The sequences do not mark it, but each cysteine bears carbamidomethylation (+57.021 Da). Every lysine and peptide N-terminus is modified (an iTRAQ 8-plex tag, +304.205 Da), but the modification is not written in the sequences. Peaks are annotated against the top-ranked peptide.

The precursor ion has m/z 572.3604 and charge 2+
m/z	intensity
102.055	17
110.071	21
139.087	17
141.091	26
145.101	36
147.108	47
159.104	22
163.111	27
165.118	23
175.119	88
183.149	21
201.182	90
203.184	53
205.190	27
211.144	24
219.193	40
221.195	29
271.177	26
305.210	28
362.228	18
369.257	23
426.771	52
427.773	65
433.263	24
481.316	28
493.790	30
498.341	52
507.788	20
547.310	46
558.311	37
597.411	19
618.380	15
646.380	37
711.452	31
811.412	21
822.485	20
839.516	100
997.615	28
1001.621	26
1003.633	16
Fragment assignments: 175.119 -> y1+; 498.341 -> y4+; 597.411 -> y5+; 711.452 -> y6+; 433.263 -> b1+; 547.310 -> b2+; 646.380 -> b3+; 271.177 -> y2-NH3+; 481.316 -> y4-NH3+; 618.380 -> a3+; 305.210 -> cleaved tag
Candidate: QNVPIIR
Confidence: 95%
Mods: only the fixed ones
Explained intensity: 29%
Cleavages seen: 4 of 6
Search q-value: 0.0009
Measured neutral mass: 1142.706 Da
Order not shown by the fragments: P4-I6

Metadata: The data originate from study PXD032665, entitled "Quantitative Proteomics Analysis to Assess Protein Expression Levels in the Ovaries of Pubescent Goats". Derived from Capra hircus. Ovarian proteins extracted, trypsin digested, iTRAQ labelled and pooled; Easy-nLC 1200 C18 nano-LC (60 min gradient) coupled to Orbitrap Exploris 480, nano-ESI positive, data-dependent acquisition with HCD. Conditions of this sample: strain: Anhui white goat; material: ovary; itraq mix: prepubertal and pubertal ovaries. Protease for the digest: trypsin.